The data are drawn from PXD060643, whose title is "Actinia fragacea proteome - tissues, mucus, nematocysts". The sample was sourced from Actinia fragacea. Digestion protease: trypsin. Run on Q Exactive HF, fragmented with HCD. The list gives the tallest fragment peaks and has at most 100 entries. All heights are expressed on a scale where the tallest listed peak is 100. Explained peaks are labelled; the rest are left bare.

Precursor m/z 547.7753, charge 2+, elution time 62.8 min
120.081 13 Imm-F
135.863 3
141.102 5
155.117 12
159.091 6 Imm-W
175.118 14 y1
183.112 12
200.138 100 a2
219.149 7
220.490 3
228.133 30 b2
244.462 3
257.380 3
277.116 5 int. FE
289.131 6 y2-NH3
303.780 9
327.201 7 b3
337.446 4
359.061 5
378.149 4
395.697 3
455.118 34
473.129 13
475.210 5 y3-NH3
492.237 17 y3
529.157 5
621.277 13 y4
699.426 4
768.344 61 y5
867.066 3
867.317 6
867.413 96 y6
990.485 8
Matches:
* NIVFEWMR - 99%
Mods: none | Molecular formula: C51H75N13O12S | Monoisotopic mass: 1093.5379 Da | Precursor error: -1.7 ppm | Explained intensity: 72% | Backbone bonds with an ion: 5 of 7 | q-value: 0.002 | Measured neutral mass: 1093.536 Da | Specificity: one end was not made by the enzyme | Order not shown by the fragments: N1-I2, W6-M7